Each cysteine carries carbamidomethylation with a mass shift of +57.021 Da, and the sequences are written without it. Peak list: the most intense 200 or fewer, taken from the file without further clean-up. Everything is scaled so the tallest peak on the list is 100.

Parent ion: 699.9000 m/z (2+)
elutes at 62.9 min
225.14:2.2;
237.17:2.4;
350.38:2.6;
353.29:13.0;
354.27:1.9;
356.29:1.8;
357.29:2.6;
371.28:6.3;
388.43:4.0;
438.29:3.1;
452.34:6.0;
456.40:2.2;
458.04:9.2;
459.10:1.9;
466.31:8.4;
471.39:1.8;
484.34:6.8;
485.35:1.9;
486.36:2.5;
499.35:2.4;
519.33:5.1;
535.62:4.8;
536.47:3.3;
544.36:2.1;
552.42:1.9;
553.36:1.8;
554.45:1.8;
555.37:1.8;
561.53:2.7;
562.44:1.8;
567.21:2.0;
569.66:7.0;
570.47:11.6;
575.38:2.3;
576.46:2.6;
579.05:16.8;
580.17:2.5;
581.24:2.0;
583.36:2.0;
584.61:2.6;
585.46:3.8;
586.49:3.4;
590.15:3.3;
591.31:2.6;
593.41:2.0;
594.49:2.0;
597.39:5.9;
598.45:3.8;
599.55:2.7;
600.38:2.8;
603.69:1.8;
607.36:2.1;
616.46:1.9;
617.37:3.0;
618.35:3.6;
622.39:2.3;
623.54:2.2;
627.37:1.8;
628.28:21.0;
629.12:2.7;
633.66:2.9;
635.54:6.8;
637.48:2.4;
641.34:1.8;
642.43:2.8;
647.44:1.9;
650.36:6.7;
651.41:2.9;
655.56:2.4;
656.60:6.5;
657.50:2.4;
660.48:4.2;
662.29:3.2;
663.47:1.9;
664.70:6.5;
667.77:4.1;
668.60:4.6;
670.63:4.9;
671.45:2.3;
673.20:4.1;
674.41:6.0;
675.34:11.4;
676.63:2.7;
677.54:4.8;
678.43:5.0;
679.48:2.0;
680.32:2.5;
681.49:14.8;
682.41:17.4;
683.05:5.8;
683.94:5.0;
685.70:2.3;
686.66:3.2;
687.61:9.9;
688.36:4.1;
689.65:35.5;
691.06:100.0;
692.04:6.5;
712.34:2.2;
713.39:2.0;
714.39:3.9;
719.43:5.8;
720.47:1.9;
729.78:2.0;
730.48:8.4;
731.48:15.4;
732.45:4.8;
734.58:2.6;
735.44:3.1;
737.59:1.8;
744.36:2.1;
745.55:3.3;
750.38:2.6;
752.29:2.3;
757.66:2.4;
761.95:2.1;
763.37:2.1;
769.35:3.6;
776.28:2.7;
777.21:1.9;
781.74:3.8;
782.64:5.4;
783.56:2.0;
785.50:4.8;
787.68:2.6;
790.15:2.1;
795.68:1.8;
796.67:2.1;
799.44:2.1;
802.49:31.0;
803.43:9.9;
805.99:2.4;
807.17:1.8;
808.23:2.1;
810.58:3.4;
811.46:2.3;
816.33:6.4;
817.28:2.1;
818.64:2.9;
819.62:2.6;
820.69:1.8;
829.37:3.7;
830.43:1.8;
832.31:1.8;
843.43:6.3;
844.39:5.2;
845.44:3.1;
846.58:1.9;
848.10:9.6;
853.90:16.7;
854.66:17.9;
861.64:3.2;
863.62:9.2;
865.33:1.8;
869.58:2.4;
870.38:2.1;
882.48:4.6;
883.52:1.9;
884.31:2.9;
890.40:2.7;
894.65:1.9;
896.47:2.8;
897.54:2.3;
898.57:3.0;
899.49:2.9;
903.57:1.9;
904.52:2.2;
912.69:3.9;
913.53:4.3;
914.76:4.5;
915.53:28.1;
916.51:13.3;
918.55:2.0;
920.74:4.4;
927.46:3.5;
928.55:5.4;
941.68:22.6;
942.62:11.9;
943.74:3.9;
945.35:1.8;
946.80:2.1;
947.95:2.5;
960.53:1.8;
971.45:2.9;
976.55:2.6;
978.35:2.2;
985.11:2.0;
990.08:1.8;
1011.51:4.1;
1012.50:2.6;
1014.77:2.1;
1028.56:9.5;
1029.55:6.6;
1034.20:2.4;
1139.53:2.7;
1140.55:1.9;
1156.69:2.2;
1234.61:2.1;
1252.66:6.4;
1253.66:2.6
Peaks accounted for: 388.43 y3, 617.37 y5, 731.48 y6, 802.49 y7, 915.53 y8, 1028.56 y9, 1156.69 y10, 579.05 y10^2, 484.34 b4, 597.39 b5, 896.47 b8, 225.14 b2-18, 353.29 b3-18, 466.31 b4-18, 691.06 precursor-18^2, 732.45 y6 13C, 803.43 y7 13C, 916.51 y8 13C, 1029.55 y9 13C
Ranked matches:
  ELQILANNDKIK - firm
Modifications: none
Calculated mass: 1397.7878 Da
Precursor mass error: -1.7 ppm
Bond coverage: 8 of 11
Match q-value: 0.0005
Residues whose order the peaks leave open: E1-L2, K10-K12

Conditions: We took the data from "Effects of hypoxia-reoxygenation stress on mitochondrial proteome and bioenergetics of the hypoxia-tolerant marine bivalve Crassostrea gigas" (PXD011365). Sample origin: Magallana gigas. Conditions of this sample: material: gill mitochondria; extract: phosphoprotein-enriched mitochondrial proteins. The protein sample was treated with trypsin for digestion. MS2 fragmentation method: CID. MS2 resolution: low (0.5 m/z tolerance).